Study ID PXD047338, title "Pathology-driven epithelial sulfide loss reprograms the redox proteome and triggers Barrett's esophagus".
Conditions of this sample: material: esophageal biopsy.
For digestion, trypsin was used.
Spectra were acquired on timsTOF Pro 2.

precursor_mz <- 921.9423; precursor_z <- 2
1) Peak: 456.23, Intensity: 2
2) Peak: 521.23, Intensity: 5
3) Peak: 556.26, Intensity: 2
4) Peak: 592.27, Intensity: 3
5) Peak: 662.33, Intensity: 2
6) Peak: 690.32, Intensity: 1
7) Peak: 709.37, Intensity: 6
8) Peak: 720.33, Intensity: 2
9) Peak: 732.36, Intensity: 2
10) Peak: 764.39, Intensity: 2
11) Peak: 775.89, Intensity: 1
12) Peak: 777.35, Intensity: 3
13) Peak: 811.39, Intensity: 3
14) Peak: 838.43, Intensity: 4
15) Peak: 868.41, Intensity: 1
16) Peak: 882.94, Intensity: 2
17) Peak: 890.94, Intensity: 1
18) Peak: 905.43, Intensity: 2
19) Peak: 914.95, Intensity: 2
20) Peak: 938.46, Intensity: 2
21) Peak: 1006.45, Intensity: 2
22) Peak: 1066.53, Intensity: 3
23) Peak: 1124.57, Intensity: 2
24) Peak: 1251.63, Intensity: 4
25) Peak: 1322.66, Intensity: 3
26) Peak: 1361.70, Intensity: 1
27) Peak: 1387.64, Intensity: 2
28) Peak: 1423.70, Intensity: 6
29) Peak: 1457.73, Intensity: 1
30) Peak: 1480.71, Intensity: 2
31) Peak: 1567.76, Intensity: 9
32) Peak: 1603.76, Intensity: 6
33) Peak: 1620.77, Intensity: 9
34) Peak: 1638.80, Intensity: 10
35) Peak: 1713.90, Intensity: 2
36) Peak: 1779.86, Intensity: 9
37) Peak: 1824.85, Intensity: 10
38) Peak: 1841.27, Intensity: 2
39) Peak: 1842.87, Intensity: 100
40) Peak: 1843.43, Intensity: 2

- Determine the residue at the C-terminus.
  Tryptophan, i.e. W.

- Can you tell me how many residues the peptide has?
  Residues: 18.

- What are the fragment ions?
  * 521.23 = y5
* 592.27 = y6
* 720.33 = y7
* 777.35 = y8
* 905.43 = y9
* 1006.45 = y10
* 1387.64 = y14
* 456.23 = b4
* 709.37 = b7
* 938.46 = b9
* 1066.53 = b10
* 1251.63 = b12
* 1322.66 = b13
* 1423.70 = b14
* 1480.71 = b15
* 1567.76 = b16
* 1638.80 = b17
* 732.36 = b15-NH3^2
* 1620.77 = b17-H2O
* 811.39 = b17-NH3^2
* 1842.87 = p

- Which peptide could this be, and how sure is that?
  - GQNRPGVQTQGQATGSAW 0.99